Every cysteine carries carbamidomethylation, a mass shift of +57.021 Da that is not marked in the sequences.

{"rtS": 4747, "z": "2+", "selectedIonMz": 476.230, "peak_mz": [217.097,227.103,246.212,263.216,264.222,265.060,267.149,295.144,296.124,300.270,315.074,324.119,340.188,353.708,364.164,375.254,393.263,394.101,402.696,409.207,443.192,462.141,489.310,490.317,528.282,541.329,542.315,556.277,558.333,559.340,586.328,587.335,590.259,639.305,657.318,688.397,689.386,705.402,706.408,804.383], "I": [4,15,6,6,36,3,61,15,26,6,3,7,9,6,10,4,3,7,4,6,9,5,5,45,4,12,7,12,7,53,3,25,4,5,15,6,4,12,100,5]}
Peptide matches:
#1 FFS(ph)PELK(+4) (99%)
Modified residues: phosphorylation on S3 and a SILAC label on K7
Chemical formula: C43H59[2H]4N8O14P
Matched intensity: 72%
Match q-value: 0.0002
Organism: Homo sapiens
Ions assigned:
  264.222 y2
  393.263 y3
  490.317 y4
  657.318 y5
  804.383 y6
  402.696 y6 2+
  295.144 b2
  462.141 b3
  246.212 y2-H2O
  375.254 y3-H2O
  559.340 y5-H3PO4
  639.305 y5-H2O
  706.408 y6-H3PO4
  353.708 y6-H3PO4 2+
  364.164 b3-H3PO4
  590.259 b5-H3PO4
  267.149 a2
  227.103 internal PE
  265.060 internal S(ph)P
  315.074 internal FS(ph)
  340.188 internal PEL
  394.101 internal S(ph)PE

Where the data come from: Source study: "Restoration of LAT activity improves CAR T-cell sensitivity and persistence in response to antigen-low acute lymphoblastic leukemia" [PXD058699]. The sample was obtained from Homo sapiens. Recorded for this sample: strain: Jurkat (CD22BBz CAR clone) co-incubated with NALM6; material: cells; time: 15 min co-incubation; extract: phosphopeptides (TiO2 and Fe-NTA enrichment); fraction: high pH fraction 5. Protein cleavage by trypsin. Run on Q Exactive HF-X, fragmented with HCD.